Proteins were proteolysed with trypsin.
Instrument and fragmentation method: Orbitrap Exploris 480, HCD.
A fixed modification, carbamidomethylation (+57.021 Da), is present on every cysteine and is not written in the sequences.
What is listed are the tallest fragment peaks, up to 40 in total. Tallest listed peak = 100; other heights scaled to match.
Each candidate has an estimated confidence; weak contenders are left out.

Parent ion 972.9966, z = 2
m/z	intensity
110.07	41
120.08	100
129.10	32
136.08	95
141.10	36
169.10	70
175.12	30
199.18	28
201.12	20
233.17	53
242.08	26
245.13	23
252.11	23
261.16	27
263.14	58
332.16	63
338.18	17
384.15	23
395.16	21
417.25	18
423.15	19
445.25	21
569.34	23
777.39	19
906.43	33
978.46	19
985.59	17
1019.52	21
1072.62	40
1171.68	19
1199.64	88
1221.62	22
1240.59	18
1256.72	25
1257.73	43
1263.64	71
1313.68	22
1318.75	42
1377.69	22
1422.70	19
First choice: FLPAYLEQNILEHNPF - uncertain
Measured neutral mass: 1943.979 Da
Ion assignments:
mz,ion
120.08,F immonium
136.08,Y immonium
332.16,int. PAY
263.14,y2
233.17,a2
110.07,H immonium
261.16,b2
245.13,y2-H2O
445.25,int. LPAY
1240.59,y10